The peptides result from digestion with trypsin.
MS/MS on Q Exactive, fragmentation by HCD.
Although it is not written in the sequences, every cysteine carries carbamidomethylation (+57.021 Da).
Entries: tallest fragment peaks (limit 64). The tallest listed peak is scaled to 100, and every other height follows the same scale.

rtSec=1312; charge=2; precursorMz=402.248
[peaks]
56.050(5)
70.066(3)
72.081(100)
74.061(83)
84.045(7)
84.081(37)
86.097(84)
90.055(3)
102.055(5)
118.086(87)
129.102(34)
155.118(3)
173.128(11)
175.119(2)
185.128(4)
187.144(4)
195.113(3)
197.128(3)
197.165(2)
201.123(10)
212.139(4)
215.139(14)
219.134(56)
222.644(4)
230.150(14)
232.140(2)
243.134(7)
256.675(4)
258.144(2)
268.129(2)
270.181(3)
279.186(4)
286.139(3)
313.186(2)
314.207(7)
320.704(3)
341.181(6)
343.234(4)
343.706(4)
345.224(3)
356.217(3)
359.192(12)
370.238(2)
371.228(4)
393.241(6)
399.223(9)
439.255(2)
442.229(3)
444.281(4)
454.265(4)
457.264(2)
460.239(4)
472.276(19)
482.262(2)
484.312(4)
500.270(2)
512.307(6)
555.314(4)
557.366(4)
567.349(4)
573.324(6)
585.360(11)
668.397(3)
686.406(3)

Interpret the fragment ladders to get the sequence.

From precursor m/z 402.248 and charge 2+, the neutral mass comes to 802.481 Da.

For the b series, read from the N-terminus and start from a proton (1.007):
b2 230.150: +229.143 = tentatively K + T, order unknown
b3 359.192: +129.042 = E
b4 472.276: +113.084 = L/I
b5 585.360: +113.084 = L/I
b6 686.406: +101.046 = T
(MH+ - H2O) less the final b ion: 99.07 = V

What the steps support is [229.143]ELLTV; they leave the rest open. L is written for L/I.

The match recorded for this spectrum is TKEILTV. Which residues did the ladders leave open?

The gap of 229.143 is TK, calculated 229.143.
Its calculated mass is 802.480 Da, and the precursor gives 802.481.

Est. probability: 98%
Matched peaks: 118.086 -> y1 | 219.134 -> y2 | 230.150 -> b2 | 359.192 -> b3 | 472.276 -> b4 | 585.360 -> b5 | 686.406 -> b6 | 343.706 -> b6(2+) | 201.123 -> y2-H2O | 314.207 -> y3-H2O | 212.139 -> b2-H2O | 341.181 -> b3-H2O | 454.265 -> b4-H2O | 567.349 -> b5-H2O | 668.397 -> b6-H2O | 74.061 -> a1 | 444.281 -> a4 | 557.366 -> a5 | 393.241 -> parent-H2O(2+) | 187.144 -> int(LT-CO) | 197.128 -> int(LT-H2O) | 215.139 -> int(LT) | 243.134 -> int(EI) | 258.144 -> int(KE) | 356.217 -> int(EIL) | 371.228 -> int(KEI) | 457.264 -> int(EILT) | 484.312 -> int(KEIL) | 72.081 -> V immonium | 84.045 -> E-H2O immonium | 84.081 -> K-NH3 immonium | 86.097 -> L/I immonium | 102.055 -> E immonium